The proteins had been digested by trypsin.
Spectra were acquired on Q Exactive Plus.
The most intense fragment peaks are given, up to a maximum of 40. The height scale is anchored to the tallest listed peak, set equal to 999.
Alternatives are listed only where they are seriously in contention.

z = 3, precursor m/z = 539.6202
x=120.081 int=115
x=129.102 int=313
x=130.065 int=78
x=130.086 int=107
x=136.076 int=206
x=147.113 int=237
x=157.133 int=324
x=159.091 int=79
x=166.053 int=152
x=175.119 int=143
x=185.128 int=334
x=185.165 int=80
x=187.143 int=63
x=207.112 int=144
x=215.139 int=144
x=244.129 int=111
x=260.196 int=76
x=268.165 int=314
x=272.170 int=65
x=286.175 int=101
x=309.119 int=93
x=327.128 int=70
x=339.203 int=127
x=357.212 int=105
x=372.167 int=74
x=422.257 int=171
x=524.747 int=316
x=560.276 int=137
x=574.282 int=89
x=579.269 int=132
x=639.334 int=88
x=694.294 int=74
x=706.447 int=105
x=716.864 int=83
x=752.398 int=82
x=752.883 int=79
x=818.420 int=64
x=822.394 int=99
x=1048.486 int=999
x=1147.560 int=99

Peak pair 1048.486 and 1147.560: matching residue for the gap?
A gap of 99.074 fits valine (V), residue mass 99.068.

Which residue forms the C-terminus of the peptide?
Arginine (R)

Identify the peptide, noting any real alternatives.
1. IAATLVPEKDWSMR	98%

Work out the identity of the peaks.
175.12: y1; 579.27: y4; 694.29: y5; 822.39: y6; 1048.49: y8; 524.75: y8²⁺; 1147.56: y9; 574.28: y9²⁺; 716.86: y12²⁺; 185.13: b2; 357.21: b4; 339.20: b4-H2O; 157.13: a2; 187.14: int TL-CO; 215.14: int TL; 244.13: int KD; 268.17: int ATL-H2O; 286.18: int ATL; 159.09: imm W

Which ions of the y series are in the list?
y1, y4, y5, y6, y8, y9 and y12.

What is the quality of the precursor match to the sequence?
theoretical_mz=539.6203; error=-0.3 ppm.